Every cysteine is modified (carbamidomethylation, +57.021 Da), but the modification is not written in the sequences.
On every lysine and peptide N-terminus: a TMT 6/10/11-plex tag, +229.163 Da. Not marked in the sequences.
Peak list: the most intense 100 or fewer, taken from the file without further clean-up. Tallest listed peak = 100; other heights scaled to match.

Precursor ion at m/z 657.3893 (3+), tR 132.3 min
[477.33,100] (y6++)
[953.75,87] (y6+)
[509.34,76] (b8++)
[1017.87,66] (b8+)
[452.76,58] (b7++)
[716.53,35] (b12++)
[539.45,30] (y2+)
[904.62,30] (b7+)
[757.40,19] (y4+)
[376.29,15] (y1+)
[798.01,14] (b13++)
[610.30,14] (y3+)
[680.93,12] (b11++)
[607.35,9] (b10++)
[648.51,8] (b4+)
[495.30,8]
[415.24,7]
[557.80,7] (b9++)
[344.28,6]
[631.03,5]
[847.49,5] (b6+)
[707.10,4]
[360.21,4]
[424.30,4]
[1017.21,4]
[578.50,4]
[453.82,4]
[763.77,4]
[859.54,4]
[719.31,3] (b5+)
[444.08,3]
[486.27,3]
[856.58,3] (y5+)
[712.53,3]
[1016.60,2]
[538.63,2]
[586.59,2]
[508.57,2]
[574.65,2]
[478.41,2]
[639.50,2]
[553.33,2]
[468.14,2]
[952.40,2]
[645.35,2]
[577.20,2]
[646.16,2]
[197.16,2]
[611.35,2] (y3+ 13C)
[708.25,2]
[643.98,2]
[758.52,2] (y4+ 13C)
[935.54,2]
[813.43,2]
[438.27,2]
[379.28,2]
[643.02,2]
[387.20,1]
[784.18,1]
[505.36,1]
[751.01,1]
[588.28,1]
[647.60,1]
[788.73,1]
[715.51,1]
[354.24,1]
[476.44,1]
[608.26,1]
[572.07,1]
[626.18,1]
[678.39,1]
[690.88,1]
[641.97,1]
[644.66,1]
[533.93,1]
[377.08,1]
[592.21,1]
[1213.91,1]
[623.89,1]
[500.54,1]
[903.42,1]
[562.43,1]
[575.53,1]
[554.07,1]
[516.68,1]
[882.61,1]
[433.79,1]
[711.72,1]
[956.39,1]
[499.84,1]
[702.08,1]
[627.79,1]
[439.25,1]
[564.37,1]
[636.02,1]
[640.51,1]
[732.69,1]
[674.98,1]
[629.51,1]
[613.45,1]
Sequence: AYIAAQGIPVFAYK
Reliability: 99%
Molecular formula: C90[13C]8H150N18[15N]2O22 | Monoisotopic mass: 1969.1443 Da | Bonds covered: 10 of 13 | Taxon: Paratrimastix pyriformis | Precursor neutral mass: 1969.146 Da | Termini: one end was not made by the enzyme

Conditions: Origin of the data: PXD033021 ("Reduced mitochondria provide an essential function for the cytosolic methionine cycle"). Taxonomy: Paratrimastix pyriformis. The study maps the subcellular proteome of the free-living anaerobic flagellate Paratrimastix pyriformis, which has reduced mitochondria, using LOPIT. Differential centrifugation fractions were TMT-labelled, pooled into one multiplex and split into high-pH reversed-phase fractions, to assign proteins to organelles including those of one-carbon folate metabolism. Recorded for this sample: material: cells; tmt channels: differential centrifugation subcellular fractions (LOPIT). The protease used was trypsin. Measured on Orbitrap Fusion (CID). The fragment scans are low resolution (about ±0.5 m/z).